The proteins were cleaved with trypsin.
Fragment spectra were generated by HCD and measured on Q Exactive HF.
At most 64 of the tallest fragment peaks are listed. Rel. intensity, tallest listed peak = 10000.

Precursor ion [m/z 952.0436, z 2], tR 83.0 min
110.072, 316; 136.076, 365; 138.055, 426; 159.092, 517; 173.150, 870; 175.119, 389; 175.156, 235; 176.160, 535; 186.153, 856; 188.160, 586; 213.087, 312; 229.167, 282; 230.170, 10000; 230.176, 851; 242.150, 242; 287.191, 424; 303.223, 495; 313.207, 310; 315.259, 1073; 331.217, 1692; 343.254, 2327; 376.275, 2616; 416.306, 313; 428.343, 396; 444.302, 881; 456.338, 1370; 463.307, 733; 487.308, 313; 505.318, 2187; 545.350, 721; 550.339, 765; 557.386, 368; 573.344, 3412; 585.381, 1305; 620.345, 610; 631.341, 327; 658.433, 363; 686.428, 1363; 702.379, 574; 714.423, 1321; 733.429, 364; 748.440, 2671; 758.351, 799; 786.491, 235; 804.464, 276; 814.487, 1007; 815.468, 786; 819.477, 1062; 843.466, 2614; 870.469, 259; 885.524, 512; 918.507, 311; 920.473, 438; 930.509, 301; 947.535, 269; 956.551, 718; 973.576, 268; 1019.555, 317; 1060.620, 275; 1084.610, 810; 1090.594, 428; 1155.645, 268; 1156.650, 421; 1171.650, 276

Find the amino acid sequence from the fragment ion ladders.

With m/z 952.0436 and charge 2+, the precursor has a neutral mass of 1902.073 Da.

y series, reading in from the C-terminus, initial value water plus a proton (19.018):
y1 376.275: +357.257 = K(+229.16)
y2 463.307: +87.032 = S
y3 550.339: +87.032 = S
y5 748.440: +198.101 = a mass that would fit P + T
y6 819.477: +71.037 = A
y7 947.535: +128.058 = Q
y8 1060.620: +113.085 = L/I
From the final y ion to the full peptide (MH+): 842.46 = a gap, not read here

b series, reading in from the N-terminus, initial value a proton (1.007):
b1 343.254: +342.247 = L/I with the terminal +229.16
b2 456.338: +113.084 = L/I
b3 585.381: +129.043 = E
b4 714.423: +129.042 = E
b5 843.466: +129.043 = E
b6 956.551: +113.085 = L/I
b7 1084.610: +128.059 = Q
b8 1155.645: +71.035 = A

The steps fix [TMT6plex]-LLEEELQA{198.101}SSK[TMT6plex], where a mass stands for residues that they leave open. L is written for L/I.

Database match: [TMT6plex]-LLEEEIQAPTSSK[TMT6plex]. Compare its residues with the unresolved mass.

Gap 198.101 -> PT (198.100)
Calculated mass 1902.072 Da; observed 1902.073 Da.

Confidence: confident, 99%
Interpreted peaks:
intact tag: 230.170
a1+: 315.259
b1+: 343.254
y1+: 376.275
a2+: 428.343
b2+: 456.338
y2+: 463.307
y3+: 550.339
a3+: 557.386
b3+: 585.381
a4+: 686.428
b4+: 714.423
y5+: 748.440
a5+: 815.468
y6+: 819.477
b5+: 843.466
y7-NH3+: 930.509
y7+: 947.535
b6+: 956.551
y8+: 1060.620
b7+: 1084.610
b8+: 1155.645
y9-H2O+: 1171.650